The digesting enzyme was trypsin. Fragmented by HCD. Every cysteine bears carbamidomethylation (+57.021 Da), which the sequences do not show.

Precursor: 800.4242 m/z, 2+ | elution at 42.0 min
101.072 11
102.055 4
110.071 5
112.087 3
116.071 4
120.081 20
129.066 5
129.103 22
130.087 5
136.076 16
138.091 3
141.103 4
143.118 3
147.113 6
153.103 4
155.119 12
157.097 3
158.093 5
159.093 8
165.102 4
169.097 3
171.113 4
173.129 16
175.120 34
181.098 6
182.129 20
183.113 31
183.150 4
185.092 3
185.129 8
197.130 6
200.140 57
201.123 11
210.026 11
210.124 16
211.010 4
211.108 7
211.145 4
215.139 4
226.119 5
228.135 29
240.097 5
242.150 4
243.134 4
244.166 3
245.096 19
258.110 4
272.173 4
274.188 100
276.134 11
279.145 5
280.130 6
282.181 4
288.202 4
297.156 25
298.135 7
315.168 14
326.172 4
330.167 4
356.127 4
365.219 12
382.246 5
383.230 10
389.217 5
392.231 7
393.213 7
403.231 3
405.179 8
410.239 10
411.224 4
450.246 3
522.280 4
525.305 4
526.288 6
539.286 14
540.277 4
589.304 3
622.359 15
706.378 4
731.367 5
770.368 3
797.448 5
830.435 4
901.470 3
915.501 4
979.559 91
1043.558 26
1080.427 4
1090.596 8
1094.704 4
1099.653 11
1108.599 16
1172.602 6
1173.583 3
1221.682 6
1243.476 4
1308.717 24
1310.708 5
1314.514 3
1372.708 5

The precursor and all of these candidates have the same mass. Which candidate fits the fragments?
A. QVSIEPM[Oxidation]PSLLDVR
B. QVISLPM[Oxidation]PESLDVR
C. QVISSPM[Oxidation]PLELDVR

A: QVSIEPM[Oxidation]PSLLDVR. Number of matched b and y ions: 9 for A, 6 for B and 6 for C.

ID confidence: 99%
Fragment annotation: 175.120: y1 +R; 274.188: y2 +V; 389.217: y3 +D; 1043.558: y9; 522.280: y9²⁺; 1172.602: y10 +E; 1372.708: y12 +SI; 228.135: b2 +QV; 315.168: b3 +S; 158.093: y1-NH3; 979.559: y9-CH4SO; 1108.599: y10-CH4SO; 1221.682: y11-CH4SO; 1308.717: y12-CH4SO; 210.124: b2-H2O; 211.108: b2-NH3; 297.156: b3-H2O; 410.239: b4-H2O; 411.224: b4-NH3; 539.286: b5-H2O; 101.072: a1; 200.140: a2; 330.167: internal SIE; 526.288: internal PSLLD; 102.055: imm. E; 112.087: imm. R-NH3